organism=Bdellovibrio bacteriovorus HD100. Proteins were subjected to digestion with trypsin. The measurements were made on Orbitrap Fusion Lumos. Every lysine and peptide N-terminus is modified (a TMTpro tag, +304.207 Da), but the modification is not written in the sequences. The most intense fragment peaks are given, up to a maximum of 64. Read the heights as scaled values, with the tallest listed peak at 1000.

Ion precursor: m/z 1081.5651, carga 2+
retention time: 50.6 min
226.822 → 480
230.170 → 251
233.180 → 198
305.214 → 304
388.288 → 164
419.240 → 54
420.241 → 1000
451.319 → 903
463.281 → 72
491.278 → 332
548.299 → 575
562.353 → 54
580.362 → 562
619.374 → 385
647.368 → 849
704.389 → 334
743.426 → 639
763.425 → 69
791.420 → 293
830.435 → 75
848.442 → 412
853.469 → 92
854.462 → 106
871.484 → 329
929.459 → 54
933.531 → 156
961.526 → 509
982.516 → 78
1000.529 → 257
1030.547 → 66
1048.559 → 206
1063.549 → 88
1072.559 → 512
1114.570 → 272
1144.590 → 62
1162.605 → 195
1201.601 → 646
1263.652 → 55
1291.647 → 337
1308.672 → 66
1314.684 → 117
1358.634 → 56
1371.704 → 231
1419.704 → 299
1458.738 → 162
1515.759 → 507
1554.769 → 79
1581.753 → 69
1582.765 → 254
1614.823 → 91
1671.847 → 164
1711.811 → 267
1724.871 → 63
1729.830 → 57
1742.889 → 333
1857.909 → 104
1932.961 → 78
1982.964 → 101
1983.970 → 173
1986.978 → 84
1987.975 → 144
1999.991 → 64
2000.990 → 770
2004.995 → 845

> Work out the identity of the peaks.
y1 at 451.319 | y2 at 580.362 | y3 at 743.426 | y4 at 871.484 | y5 at 1000.529 | y6 at 1114.570 | y7 at 1201.601 | y8 at 1314.684 | y9 at 1371.704 | y10 at 1458.738 | y11 at 1515.759 | y12 at 1614.823 | y13 at 1671.847 | y14 at 1742.889 | b1 at 420.241 | b2 at 491.278 | b3 at 548.299 | b4 at 647.368 | b5 at 704.389 | b6 at 791.420 | b7 at 848.442 | b8 at 961.526 | b9 at 1048.559 | b10 at 1162.605 | b11 at 1291.647 | b12 at 1419.704 | b13 at 1582.765 | b14 at 1711.811 | y2-H2O at 562.353 | y4-H2O at 853.469 | y4-NH3 at 854.462 | y5-H2O at 982.516 | y14-H2O at 1724.871 | b7-H2O at 830.435 | b9-H2O at 1030.547 | b10-H2O at 1144.590 | a2 at 463.281 | a4 at 619.374 | a6 at 763.425 | a8 at 933.531 | a11 at 1263.652 | a13 at 1554.769 | prec-H2O 2+ at 1072.559 | tag ion at 305.214

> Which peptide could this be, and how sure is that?
DAGVGSGISNEQYEK, probability 99%